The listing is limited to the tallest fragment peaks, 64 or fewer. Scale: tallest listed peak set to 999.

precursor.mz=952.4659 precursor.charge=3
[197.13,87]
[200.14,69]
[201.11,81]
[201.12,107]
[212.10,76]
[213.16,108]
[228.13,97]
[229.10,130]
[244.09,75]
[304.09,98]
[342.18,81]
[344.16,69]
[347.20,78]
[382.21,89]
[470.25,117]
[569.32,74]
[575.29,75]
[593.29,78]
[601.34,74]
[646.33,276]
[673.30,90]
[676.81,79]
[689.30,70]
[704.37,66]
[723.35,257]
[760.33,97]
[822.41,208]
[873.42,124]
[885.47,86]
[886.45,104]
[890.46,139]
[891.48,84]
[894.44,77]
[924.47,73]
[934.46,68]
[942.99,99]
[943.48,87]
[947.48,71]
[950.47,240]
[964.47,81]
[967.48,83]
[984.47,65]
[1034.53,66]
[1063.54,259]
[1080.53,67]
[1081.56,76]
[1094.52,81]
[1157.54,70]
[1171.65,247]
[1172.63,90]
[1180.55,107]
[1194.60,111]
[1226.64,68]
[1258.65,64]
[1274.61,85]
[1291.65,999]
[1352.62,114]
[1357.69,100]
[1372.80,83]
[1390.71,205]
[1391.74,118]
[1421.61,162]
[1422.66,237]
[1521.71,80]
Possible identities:
#1 ATGSYIAGTNGTSNGIVPMLQVFNDTAR, highly likely
Modifications: none
Molecular formula: C122H195N35O42S
Monoisotopic mass: 2854.3920 Da
Error: -5.6 ppm
Explained intensity: 51%
Precursor neutral mass: 2854.376 Da
Annotated peaks:
347.20,y3
723.35,y6
950.47,y8
1063.54,y9
1194.60,y10
1291.65,y11
646.33,y11^2
1390.71,y12
593.29,b6
822.41,b9
1094.52,b12
1352.62,b15
1274.61,y11-NH3
212.10,b3-H2O
575.29,b6-H2O
197.13,int(VP)
200.14,int(QV-CO)
201.11,int(PM-CO)
213.16,int(IV)
228.13,int(QV)
229.10,int(PM)
342.18,int(PML)
344.16,int(AGTN)
470.25,int(PMLQ)

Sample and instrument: Sample species: Maribacter sp. MAR_2009_72. Sample conditions: strain: MAR_2009_72 (DSM 29384); material: cells; medium: HaHa_100V with 0.3 g/L casamino acids; treatment: galactose; dose: 2 g/L; time: harvest at OD600 0.25. The protease used was trypsin. How were the spectra acquired? On Q Exactive HF, using HCD.